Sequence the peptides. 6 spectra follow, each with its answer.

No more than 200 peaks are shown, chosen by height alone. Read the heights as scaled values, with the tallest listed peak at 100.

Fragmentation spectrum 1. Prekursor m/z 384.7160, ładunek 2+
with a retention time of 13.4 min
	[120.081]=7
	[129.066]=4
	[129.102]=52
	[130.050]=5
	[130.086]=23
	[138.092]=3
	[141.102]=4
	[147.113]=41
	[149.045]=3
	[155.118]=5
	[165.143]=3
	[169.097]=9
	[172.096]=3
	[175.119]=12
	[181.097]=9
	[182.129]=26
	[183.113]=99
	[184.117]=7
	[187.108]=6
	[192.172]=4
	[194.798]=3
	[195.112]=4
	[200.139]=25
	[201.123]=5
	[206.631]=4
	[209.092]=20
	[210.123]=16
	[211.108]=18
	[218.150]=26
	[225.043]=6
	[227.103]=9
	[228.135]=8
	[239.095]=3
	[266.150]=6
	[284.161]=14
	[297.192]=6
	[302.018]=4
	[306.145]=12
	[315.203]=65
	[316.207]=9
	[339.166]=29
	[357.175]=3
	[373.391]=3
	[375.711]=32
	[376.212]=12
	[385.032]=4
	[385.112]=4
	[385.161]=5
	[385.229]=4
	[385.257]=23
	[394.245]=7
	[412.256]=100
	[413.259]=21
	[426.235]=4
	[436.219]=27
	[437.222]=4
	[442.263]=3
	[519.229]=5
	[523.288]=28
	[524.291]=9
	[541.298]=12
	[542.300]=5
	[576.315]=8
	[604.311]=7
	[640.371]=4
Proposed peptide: QVEPPAK
ID confidence: 0.99
Mods: none; Molecular formula: C34H57N9O11; Protein match: Elongation factor 1-delta (EEF1D, P29692)
Matched peaks: y1 147.113, y2 218.150, y3 315.203, y4 412.256, y4^2+ 206.631, y5 541.298, y6 640.371, b2 228.135, b3 357.175, y1-H2O 129.102, y1-NH3 130.086, y2-NH3 201.123, y3-H2O 297.192, y4-H2O 394.245, y5-H2O 523.288, b2-H2O 210.123, b2-NH3 211.108, b3-H2O 339.166, b4-H2O 436.219, b6-H2O 604.311, a2 200.139, p-H2O^2+ 375.711, int(PA-CO) 141.102, int(PA) 169.097, int(PP) 195.112, int(EP-H2O) 209.092, int(EP) 227.103, int(PPA) 266.150, y3 isotope 316.207, p-H2O^2+ isotope 376.212, y4 isotope 413.259, b4-H2O isotope 437.222, y5-H2O isotope 524.291, y5 isotope 542.300

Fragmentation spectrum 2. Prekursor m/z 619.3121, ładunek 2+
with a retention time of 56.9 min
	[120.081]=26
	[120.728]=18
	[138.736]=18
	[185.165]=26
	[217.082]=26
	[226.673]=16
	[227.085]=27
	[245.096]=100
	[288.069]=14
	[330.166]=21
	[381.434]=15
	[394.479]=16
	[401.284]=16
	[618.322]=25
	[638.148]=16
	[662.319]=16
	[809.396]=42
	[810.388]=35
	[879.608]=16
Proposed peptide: TDLVFGSGSAAGR
ID confidence: 0.90
Mods: none; Molecular formula: C52H84N16O19; Protein match: Leukocyte receptor cluster member 9 (LENG9, Q96B70)
Matched peaks: y8 662.319, y9 809.396, b2 217.082, b3 330.166, immonium F 120.081

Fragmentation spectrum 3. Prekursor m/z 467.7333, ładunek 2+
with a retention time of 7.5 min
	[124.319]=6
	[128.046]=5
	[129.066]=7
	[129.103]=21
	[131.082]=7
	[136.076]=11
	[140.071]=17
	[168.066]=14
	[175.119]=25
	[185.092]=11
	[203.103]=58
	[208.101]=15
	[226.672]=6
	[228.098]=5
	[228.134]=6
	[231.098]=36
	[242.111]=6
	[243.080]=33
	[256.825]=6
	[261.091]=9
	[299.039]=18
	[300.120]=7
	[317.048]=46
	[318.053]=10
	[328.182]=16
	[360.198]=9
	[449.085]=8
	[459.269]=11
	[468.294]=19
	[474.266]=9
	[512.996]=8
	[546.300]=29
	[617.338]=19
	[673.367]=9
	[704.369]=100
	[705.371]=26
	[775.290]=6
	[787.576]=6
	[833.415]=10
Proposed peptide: TESASVQGR
ID confidence: 0.99
Mods: none; Molecular formula: C36H63N13O16; Protein match: Ribosome-binding protein 1 (RRBP1, Q9P2E9)
Matched peaks: y1 175.119, y3 360.198, y4 459.269, y5 546.300, y6 617.338, y7 704.369, y8 833.415, b2 231.098, b3-H2O 300.120, a2 203.103, int(VQ) 228.134, y7 isotope 705.371

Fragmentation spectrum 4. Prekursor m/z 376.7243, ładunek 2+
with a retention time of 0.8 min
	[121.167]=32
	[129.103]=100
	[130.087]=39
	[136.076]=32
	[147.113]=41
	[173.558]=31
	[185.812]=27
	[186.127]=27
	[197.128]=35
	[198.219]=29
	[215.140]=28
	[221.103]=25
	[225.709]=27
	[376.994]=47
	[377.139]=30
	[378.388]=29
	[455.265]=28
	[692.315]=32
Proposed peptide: KGPSHVK
ID confidence: 0.85
Mods: none; Molecular formula: C33H57N11O9; Protein match: Complement component receptor 1-like protein (CR1L, Q2VPA4)
Matched peaks: y1 147.113, b2 186.127, y1-H2O 129.103, y1-NH3 130.087

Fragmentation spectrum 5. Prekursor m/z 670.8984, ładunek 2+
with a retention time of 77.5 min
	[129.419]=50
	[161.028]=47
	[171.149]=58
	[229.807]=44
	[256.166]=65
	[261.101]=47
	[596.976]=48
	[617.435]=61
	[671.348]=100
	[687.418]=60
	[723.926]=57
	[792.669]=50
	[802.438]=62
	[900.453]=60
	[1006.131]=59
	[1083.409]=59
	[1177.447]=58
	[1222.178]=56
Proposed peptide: VVGAVIDQGLITR
ID confidence: 0.90
Mods: none; Molecular formula: C59H105N17O18; Protein match: Uncharacterized protein C11orf98 (C11orf98, E9PRG8)
Matched peaks: y6 687.418, y7 802.438, b3 256.166, a2 171.149

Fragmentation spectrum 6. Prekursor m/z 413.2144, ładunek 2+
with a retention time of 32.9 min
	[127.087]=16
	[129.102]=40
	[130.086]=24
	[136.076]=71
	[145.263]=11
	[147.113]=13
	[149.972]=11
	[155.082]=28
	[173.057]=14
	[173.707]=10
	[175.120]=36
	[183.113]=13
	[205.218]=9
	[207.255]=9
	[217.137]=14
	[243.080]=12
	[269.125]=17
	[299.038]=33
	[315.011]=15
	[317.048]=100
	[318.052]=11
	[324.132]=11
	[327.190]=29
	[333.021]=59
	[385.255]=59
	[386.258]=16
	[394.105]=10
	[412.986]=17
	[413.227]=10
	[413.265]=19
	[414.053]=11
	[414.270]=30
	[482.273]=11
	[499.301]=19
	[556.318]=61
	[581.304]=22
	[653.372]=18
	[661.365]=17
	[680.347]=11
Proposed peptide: DGPGNPLR
ID confidence: 0.99
Mods: none; Molecular formula: C34H56N12O12; Protein match: Ubiquitin carboxyl-terminal hydrolase 7 (USP7, Q93009)
Matched peaks: y1 175.120, y3 385.255, y4 499.301, y5 556.318, y6 653.372, y6^2+ 327.190, b2 173.057, y4-NH3 482.273, int(PGN) 269.125, y3 isotope 386.258

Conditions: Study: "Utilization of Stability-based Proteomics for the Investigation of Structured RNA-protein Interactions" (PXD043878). The sample under study is from Homo sapiens. Experimental condition: strain: LNCaP; material: nuclear lysate. Digestion enzyme: trypsin. The instrument in this experiment was Orbitrap Exploris 480; ions were fragmented by HCD.